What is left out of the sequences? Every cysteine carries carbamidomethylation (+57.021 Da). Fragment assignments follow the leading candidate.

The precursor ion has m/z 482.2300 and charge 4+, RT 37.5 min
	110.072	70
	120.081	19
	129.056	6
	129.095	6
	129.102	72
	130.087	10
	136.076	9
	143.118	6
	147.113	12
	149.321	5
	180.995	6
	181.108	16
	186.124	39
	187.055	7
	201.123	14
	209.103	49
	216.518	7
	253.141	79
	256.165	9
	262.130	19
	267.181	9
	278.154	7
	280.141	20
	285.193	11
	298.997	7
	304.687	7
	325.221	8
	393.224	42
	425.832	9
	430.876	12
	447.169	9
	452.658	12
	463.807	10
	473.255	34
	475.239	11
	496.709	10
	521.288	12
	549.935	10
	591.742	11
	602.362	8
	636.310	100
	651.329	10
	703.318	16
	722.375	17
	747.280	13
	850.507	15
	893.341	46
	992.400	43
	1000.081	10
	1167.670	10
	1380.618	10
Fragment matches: immonium H (110.072), immonium F (120.081), y1-18 (129.102), y1-17 (130.087), y1 (147.113), y11-17(2+) (703.318)
Suggested sequence: FLGEGHHRVQ(deam)ENQMDK
Assignment confidence: 0.25
Alternative assignments: FLGEGHHRVQEN(deam)QMDK (0.20); FLGEGHHRVQENQ(deam)MDK (0.15)
The doubt is over which residue is modified.
Neutral mass: 1924.891 Da

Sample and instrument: This one is from Homo sapiens. The peptides result from digestion with trypsin. Peptide fragmentation: HCD.